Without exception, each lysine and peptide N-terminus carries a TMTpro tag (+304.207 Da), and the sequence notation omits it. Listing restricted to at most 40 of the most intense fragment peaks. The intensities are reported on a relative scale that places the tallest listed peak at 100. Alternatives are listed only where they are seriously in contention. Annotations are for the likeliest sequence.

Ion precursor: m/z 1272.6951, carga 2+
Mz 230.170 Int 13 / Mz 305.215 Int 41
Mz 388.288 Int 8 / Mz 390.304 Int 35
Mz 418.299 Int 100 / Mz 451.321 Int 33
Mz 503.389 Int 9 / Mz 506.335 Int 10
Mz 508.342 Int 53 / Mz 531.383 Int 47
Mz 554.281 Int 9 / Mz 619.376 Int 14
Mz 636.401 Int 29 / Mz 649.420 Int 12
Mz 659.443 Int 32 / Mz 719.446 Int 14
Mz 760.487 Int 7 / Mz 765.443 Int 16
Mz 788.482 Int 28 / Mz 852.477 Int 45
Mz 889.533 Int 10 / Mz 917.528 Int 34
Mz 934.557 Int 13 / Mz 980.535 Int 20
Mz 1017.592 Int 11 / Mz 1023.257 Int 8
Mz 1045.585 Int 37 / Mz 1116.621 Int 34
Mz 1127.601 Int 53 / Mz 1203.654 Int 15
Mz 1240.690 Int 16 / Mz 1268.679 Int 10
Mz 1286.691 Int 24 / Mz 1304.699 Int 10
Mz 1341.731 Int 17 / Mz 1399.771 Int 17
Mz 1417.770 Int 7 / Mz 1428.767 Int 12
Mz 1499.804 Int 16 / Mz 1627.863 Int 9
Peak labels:
  451.32 y1
  508.34 y2
  636.40 y3
  765.44 y4
  852.48 y5
  980.54 y6
  1127.60 y7
  1240.69 y8
  1341.73 y9
  1428.77 y10
  1499.80 y11
  1627.86 y12
  418.30 b1
  531.38 b2
  659.44 b3
  788.48 b4
  917.53 b5
  1045.59 b6
  1116.62 b7
  1203.65 b8
  1304.70 b9
  619.38 y3-NH3
  1286.69 b9-H2O
  1399.77 b10-H2O
  390.30 a1
  503.39 a2
  760.49 a4
  889.53 a5
  1017.59 a6
  305.22 intact tag
Possible sequences:
  LIQEEQASTIFQSEQGK | 99%
Error: +1.1 ppm
Share of listed intensity explained: 89%
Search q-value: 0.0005
Protein match: Solute carrier family 12 member 3 (Slc12a3, P59158)
Residues: 793-809
Peptide ends: one end was not made by the enzyme

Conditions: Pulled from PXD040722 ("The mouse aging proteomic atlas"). Organism: Mus musculus. Experimental condition: strain: C57BL/6J; genotype: wild type; mixed in run: ages 6, 15, 24 and 30 months. The protease here was trypsin. What were the spectra measured on? Orbitrap Fusion Lumos.